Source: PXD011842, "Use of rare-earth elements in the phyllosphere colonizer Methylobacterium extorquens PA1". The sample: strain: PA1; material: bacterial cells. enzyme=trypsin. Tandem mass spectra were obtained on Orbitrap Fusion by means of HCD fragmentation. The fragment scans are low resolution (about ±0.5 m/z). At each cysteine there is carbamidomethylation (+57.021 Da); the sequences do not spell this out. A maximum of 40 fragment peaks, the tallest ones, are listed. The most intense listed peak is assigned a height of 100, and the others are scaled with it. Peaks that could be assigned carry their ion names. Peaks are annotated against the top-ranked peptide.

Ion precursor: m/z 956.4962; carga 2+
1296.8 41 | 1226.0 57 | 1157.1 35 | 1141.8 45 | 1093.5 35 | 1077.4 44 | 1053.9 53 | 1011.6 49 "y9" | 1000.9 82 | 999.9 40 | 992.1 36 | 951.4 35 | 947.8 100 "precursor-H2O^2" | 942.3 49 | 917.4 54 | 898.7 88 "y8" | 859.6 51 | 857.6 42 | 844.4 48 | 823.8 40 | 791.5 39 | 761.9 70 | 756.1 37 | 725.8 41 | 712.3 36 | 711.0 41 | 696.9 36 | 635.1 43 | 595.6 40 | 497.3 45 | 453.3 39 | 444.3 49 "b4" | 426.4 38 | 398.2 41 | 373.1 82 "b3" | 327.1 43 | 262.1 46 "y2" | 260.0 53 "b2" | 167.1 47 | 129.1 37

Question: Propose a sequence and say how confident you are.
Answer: QMIAQDTLITTSYIASR
Estimated confidence: 98%

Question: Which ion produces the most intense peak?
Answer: The m/z 947.8 peak is precursor-H2O^2, meaning the whole peptide after loss of water.